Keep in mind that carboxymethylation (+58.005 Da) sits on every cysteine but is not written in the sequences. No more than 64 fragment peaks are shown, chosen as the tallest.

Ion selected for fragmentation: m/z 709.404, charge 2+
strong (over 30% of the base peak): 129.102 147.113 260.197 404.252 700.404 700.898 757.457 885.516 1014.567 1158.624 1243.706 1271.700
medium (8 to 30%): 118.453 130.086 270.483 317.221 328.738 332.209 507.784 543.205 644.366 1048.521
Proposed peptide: RLTVSSLQESGLK
Assignment confidence: 0.99
Alternatives: nothing close
PTMs: none; Calculated monoisotopic mass: 1416.7936 Da; Backbone bonds with an ion: 7 of 12; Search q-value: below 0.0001; Source protein: Filamin-A (FLNA, P21333); Protein positions: 2334-2346
Matched peaks: y1-H2O at 129.102, y1-NH3 at 130.086, y1 at 147.113, y2 at 260.197, y3 at 317.221, y4 at 404.252, b9++ at 507.784, b6 at 644.366, prec-H2O++ at 700.404, prec-NH3++ at 700.898, b7 at 757.457, b8 at 885.516, b9 at 1014.567, b11 at 1158.624, y12-H2O at 1243.706, b12 at 1271.700

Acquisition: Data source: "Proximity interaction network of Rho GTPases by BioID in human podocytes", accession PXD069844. Sample species: Homo sapiens. The sample: material: immortalized podocytes, streptavidin pulldown. Proteolysis was carried out with trypsin. The mass spectrometer used for acquisition was Orbitrap Fusion.